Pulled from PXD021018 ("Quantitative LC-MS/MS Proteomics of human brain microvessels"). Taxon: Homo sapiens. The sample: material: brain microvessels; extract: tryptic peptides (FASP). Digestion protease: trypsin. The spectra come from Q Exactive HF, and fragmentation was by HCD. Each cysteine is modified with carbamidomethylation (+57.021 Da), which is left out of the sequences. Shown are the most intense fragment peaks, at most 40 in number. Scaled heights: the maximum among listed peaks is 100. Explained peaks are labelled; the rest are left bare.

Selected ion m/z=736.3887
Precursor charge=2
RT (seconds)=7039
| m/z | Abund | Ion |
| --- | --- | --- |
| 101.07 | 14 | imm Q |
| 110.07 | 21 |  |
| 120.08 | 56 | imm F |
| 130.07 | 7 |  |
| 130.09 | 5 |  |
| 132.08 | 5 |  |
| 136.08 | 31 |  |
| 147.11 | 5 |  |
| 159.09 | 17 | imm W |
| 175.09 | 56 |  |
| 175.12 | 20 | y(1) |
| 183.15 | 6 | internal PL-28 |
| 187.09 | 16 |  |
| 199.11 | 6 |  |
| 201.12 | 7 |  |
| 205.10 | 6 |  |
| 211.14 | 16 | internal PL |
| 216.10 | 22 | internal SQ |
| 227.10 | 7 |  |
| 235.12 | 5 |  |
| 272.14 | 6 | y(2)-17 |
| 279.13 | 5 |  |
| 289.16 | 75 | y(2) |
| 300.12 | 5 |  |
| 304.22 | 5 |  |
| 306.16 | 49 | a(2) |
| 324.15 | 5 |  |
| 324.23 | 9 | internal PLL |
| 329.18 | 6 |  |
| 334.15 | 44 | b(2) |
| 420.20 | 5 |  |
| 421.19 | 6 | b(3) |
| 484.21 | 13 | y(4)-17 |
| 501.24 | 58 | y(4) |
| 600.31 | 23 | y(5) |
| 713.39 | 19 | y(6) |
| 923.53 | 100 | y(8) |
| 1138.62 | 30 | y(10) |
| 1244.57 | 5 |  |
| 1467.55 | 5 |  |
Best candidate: FWSQPLLVPDNR
How sure: high
Competing matches: -
Modified residues: none
Formula: C69H102N18O18
Calculated monoisotopic mass: 1470.7619 Da
Precursor error: +0.6 ppm
Intensity explained: 73%
Bonds covered: 8 of 11
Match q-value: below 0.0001
Protein: EH domain-containing protein 2 (EHD2, Q9NZN4)
Measured neutral mass: 1470.763 Da
Peptide ends: one end was not made by the enzyme
Stretches of unproven order: F1-W2, P5-L6, P9-D10